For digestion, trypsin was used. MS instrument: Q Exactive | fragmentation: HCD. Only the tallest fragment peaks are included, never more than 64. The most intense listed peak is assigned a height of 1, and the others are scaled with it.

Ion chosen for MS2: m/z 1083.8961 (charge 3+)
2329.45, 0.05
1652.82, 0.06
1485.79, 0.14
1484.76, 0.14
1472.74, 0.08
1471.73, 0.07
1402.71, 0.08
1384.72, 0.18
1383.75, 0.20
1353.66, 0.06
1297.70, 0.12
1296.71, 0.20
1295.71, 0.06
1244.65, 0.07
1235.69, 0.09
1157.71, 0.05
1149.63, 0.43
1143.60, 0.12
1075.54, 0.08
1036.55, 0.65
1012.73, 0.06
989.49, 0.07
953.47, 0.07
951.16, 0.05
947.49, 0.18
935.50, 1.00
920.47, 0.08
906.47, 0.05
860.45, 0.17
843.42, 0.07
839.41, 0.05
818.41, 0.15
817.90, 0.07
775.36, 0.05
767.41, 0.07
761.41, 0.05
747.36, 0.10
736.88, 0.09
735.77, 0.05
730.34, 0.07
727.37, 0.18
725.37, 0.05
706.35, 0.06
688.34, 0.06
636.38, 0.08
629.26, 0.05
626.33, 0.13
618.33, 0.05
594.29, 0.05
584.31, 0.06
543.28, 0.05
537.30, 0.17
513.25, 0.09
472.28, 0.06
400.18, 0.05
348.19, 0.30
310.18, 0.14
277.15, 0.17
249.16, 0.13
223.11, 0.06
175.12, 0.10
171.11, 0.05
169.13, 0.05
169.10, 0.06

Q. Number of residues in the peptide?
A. Residue count: 30.

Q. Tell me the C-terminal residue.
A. The residue is lysine (K).

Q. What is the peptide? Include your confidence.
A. YIAVGNEISPVTGTSYLTSFLTPAMVNIYK, 0.99

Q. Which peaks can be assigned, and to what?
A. y(8) at 935.50 | y(9) at 1036.55 | y(10) at 1149.63 | b(3) at 348.19 | y(11) at 1296.71 | y(12) at 1383.75 | b(14)-H2O at 1384.72 | b(9) at 947.49 | b(8) at 860.45 | b(2) at 277.15 | y(4) at 537.30 | y(13) at 1484.76 | y(2) at 310.18 | a(2) at 249.16 | int(PAMVNI) at 626.33 | b(11) at 1143.60 | b(7) at 747.36 | int(PAMVN) at 513.25 | y(5) at 636.38 | b(14) at 1402.71 | b(15)-NH3 at 1472.74 | y(6) at 767.41 | b(7)-NH3 at 730.34 | b(8)-NH3 at 843.42 | b(12) at 1244.65 | b(15)-H2O at 1471.73 | int(PA) at 169.10 | b(16) at 1652.82 | int(AV) at 171.11 | int(VGNE) at 400.18 | b(6) at 618.33 | int(PVTGTS) at 543.28

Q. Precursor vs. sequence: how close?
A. Using the theoretical m/z of 1083.8966, one obtains an error of -0.4 ppm.

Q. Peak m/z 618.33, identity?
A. The identity of the m/z 618.33 peak is b(6): the first 6 residues (YIAVGN), charge 1+.

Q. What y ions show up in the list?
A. y2, y4, y5, y6, y8, y9, y10, y11, y12 and y13.

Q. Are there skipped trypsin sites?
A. No.